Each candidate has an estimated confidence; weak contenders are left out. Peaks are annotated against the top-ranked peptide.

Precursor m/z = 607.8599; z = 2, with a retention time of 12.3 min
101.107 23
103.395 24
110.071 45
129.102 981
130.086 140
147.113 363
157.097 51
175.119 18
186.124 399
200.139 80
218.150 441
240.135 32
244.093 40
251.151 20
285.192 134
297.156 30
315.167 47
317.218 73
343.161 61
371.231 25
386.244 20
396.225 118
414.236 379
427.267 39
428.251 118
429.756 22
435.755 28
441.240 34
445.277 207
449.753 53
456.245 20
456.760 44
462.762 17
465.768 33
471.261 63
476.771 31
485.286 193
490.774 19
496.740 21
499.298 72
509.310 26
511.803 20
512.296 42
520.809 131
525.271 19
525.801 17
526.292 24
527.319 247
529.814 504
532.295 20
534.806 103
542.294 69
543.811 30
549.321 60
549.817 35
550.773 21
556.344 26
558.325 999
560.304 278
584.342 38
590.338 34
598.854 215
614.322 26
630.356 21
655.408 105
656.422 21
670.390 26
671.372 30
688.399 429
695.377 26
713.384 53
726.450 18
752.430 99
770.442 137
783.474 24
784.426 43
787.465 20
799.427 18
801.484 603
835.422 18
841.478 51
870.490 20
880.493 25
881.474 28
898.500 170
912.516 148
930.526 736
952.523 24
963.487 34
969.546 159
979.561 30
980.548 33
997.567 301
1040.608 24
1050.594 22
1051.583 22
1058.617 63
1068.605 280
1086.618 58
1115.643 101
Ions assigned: 147.113 -> y1 +K, 218.150 -> y2 +A, 317.218 -> y3 +V, 445.277 -> y4 +Q, 560.304 -> y5 +D, 688.399 -> y6 +K, 801.484 -> y7 +L, 930.526 -> y8 +E, 465.768 -> y8²⁺, 1058.617 -> y9 +K, 529.814 -> y9²⁺, 1115.643 -> y10 +G, 558.325 -> y10²⁺, 157.097 -> b2 +VG, 285.192 -> b3 +K, 414.236 -> b4 +E, 527.319 -> b5 +L, 655.408 -> b6 +K, 770.442 -> b7 +D, 898.500 -> b8 +Q, 449.753 -> b8²⁺, 997.567 -> b9 +V, 1068.605 -> b10 +A, 534.806 -> b10²⁺, 130.086 -> y1-NH3, 200.139 -> y2-H2O, 427.267 -> y4-H2O, 428.251 -> y4-NH3, 542.294 -> y5-H2O, 670.390 -> y6-H2O, 671.372 -> y6-NH3, 783.474 -> y7-H2O, 912.516 -> y8-H2O, 456.760 -> y8-H2O²⁺, 1040.608 -> y9-H2O, 520.809 -> y9-H2O²⁺, 549.321 -> y10-H2O²⁺, 549.817 -> y10-NH3²⁺, 396.225 -> b4-H2O, 509.310 -> b5-H2O, 752.430 -> b7-H2O, 880.493 -> b8-H2O, 881.474 -> b8-NH3, 441.240 -> b8-NH3²⁺, 979.561 -> b9-H2O, 980.548 -> b9-NH3, 490.774 -> b9-NH3²⁺, 1050.594 -> b10-H2O, 1051.583 -> b10-NH3, 525.801 -> b10-H2O²⁺, 526.292 -> b10-NH3²⁺, 129.102 -> a2, 598.854 -> precursor-H2O²⁺, 186.124 -> int GK, 244.093 -> int DQ, 297.156 -> int GKE-H2O, 315.167 -> int GKE, 343.161 -> int DQV, 371.231 -> int KEL, 101.107 -> K immonium
First choice: VGKELKDQVAK [very high, 99%]
Modified residues: none
Monoisotopic mass: 1213.7030 Da
Explained intensity: 87%
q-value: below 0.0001
Taxon: Akkermansia muciniphila
Observed mass: 1213.705 Da
Order not shown by the fragments: none

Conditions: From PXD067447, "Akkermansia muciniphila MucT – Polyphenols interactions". The material is from Akkermansia muciniphila ATCC BAA-835. Conditions of this sample: strain: MucT (ATCC BAA-835); material: cells; medium: basal medium; treatment: vehicle control; time: 21 h. Proteins were digested with trypsin. MS2 spectra: HCD, acquired on Orbitrap Exploris 480.